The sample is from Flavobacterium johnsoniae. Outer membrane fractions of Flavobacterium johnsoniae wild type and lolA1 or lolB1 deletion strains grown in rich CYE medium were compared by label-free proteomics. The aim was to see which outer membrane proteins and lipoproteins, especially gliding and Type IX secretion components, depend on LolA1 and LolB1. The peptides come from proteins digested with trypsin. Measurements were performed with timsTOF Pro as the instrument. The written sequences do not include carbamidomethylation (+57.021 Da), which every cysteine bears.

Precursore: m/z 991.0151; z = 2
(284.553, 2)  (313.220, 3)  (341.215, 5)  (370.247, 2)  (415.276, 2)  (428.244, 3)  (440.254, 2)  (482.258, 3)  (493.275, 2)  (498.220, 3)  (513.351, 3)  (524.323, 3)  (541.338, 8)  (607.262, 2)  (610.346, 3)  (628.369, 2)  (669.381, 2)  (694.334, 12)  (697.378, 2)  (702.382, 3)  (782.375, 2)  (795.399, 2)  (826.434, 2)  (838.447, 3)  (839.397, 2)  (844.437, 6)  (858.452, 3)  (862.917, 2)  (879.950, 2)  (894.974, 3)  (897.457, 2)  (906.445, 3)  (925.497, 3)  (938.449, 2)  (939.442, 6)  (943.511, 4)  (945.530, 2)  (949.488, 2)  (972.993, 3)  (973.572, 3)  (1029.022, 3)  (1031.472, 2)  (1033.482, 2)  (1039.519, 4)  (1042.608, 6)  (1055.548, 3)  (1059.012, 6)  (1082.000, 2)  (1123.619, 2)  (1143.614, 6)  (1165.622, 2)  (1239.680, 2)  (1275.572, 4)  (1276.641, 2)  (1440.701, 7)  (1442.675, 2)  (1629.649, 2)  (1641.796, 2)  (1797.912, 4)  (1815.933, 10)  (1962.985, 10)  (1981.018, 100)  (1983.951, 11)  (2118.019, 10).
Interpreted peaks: y(4) = 482.258, y(6) +PD = 694.334, y(9) +TGS = 939.442, y(14) = 1440.701, b(4) = 341.215, b(6) +TV = 541.338, b(7) +S = 628.369, b(9) +SE = 844.437, b(10) +V = 943.511, b(12) +VT = 1143.614, b(19) = 1815.933, y(18)-NH3^2 = 897.457, b(7)-H2O = 610.346, b(8)-H2O = 697.378, b(9)-H2O = 826.434, b(10)-H2O = 925.497, b(19)-H2O = 1797.912, parent = 1981.018
ID: GLGITVSSEVVTGSPDKSTF
Match confidence: high
Calculated mass: 1980.0052 Da
Source protein: SusC-like TonB-dependent receptor (Fjoh_0403, A5FMY7)
Residues: 258-277
Specificity: one end was not made by the enzyme